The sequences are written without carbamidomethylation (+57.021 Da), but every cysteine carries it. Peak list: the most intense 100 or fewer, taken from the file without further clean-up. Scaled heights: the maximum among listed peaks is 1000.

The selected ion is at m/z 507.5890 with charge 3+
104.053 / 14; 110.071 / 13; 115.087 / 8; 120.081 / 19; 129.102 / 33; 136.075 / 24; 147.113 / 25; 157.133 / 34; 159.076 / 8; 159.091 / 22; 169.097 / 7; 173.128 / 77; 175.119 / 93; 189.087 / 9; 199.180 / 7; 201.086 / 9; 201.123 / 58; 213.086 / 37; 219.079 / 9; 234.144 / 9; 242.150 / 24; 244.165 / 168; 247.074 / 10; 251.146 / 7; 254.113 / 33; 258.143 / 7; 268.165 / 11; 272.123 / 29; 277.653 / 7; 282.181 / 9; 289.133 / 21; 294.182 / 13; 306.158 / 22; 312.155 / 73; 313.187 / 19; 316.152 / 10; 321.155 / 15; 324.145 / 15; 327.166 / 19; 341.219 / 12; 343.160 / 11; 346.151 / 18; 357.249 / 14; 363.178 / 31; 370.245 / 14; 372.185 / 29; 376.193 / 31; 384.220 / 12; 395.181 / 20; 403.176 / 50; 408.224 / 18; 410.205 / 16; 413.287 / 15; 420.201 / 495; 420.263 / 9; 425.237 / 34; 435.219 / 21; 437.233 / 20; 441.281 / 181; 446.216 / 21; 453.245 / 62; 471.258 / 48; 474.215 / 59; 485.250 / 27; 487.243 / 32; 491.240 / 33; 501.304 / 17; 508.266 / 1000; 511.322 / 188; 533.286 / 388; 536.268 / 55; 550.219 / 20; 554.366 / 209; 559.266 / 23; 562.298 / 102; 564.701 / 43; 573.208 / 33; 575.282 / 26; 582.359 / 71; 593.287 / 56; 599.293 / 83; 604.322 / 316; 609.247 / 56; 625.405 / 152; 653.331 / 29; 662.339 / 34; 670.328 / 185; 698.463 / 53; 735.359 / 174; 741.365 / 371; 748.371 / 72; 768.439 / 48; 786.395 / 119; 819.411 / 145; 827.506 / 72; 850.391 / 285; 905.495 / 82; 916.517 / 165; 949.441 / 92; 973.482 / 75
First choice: SLGNVTVDMAIGGMR (confident, 99%)
Molecular formula: C62H109N19O21S2; Explained intensity: 34%; Bond coverage: 13 of 14; Source protein: Citrate synthase (PPAR00522_LOCUS15355, A0A6U0X887)
Peaks accounted for: 104.053 = immonium M, 173.128 = a2, 175.119 = y1, 201.123 = b2, 242.150 = int. AIG, 258.143 = b3, 289.133 = y2-NH3, 306.158 = y2, 316.152 = int. TVD, 346.151 = y3-NH3, 363.178 = y3, 372.185 = b4, 384.220 = int. LGNV, 403.176 = y4-NH3, 420.201 = y4, 453.245 = b5-H2O, 471.258 = b5, 533.286 = y5, 575.282 = y11^2+, 604.322 = y6, 735.359 = y7, 786.395 = b8, 850.391 = y8, 949.441 = y9

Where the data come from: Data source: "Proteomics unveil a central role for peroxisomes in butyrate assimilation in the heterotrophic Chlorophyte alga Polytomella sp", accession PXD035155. Organism: Polytomella sp. SAG 198.80. Sample conditions: strain: SAG 198.80; material: cells; medium: HBP medium with butyrate (1 gC/L); time: exponential growth phase. The protease used was trypsin. Instrument: Q Exactive HF.